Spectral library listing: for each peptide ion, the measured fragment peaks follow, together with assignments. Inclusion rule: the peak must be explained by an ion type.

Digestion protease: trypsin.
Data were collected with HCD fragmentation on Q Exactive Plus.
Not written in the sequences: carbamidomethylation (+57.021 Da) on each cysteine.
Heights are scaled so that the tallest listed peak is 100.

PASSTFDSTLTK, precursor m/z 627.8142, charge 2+
120.080 = 37 imm F
129.102 = 80 y1-H2O
130.086 = 23 y1-NH3
141.102 = 100 a2
147.112 = 42 y1
159.076 = 12 AS internal
169.096 = 91 b2
187.144 = 8 TL-CO internal
197.127 = 17 TL-H2O internal
215.138 = 12 TL internal
228.133 = 9 a3
248.159 = 25 y2
256.128 = 24 b3
325.149 = 9 b4-H2O
361.243 = 9 y3
549.322 = 23 y5
618.810 = 15 precursor-H2O^2
619.304 = 12 precursor-NH3^2
664.351 = 16 y6
811.413 = 22 y7
912.461 = 17 y8
999.497 = 20 y9
1086.527 = 58 y10
1157.564 = 29 y11
Chance of being right: 99%

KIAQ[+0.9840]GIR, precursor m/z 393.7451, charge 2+
84.081 = 100 imm K-NH3
86.097 = 59 imm L/I
101.108 = 10 a1
158.092 = 6 y1-NH3
175.119 = 28 y1
345.223 = 10 y3
384.739 = 5 precursor-H2O^2
385.234 = 7 precursor-NH3^2
474.264 = 10 y4
545.304 = 56 y5
658.387 = 28 y6
Chance of being right: 99%

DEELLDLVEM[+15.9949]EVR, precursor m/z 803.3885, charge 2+
175.119 = 33 y1
185.165 = 7 LV-CO internal
199.180 = 10 LL-CO internal
201.123 = 16 LD-CO internal
213.159 = 8 LV internal
215.138 = 19 EL-CO internal
217.081 = 49 a2
227.175 = 6 LL internal
229.117 = 16 LD internal
243.133 = 20 EL internal
245.076 = 91 b2
259.091 = 6 EE internal
274.186 = 18 y2
342.202 = 11 LLD internal
346.124 = 9 a3
356.108 = 11 b3-H2O
374.118 = 100 b3
403.230 = 7 y3
459.206 = 15 a4
469.189 = 11 b4-H2O
471.243 = 8 ELLD internal
486.265 = 10 y4-CH4SO
487.202 = 50 b4
550.264 = 19 y4
572.292 = 13 a5
600.286 = 12 b5
615.309 = 32 y5-CH4SO
679.305 = 45 y5
714.376 = 37 y6-CH4SO
715.312 = 9 b6
778.373 = 49 y6
827.460 = 38 y7-CH4SO
891.458 = 40 y7
942.487 = 87 y8-CH4SO
1006.484 = 93 y8
1055.570 = 65 y9-CH4SO
1119.569 = 62 y9
1168.657 = 16 y10-CH4SO
1232.653 = 19 y10
Chance of being right: 99%

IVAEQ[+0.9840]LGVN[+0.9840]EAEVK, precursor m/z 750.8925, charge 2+
129.102 = 35 y1-H2O
130.086 = 12 y1-NH3
147.112 = 23 y1
171.112 = 12 VA internal
173.092 = 11 AE-CO internal
185.165 = 100 a2
201.087 = 34 AE internal
201.123 = 14 EV-CO internal
213.159 = 63 b2
215.138 = 14 Q[+0.9840]L-CO internal
229.117 = 7 EV internal
243.133 = 11 Q[+0.9840]L internal
246.181 = 16 y2
259.091 = 7 EQ[+0.9840] internal
284.196 = 22 b3
300.155 = 11 VAE internal
330.128 = 25 AEQ[+0.9840] internal
357.213 = 7 y3-H2O
372.179 = 7 EQ[+0.9840]L internal
375.224 = 7 y3
413.241 = 9 b4
429.197 = 10 VAEQ[+0.9840] internal
443.212 = 10 AEQ[+0.9840]L internal
446.261 = 15 y4
542.283 = 10 b5
575.305 = 19 y5
690.330 = 25 y6
789.396 = 12 y7
846.419 = 81 y8
959.504 = 38 y9
1070.535 = 7 y10-H2O
1088.547 = 26 y10
1217.589 = 15 y11
1288.623 = 54 y12
Chance of being right: 99%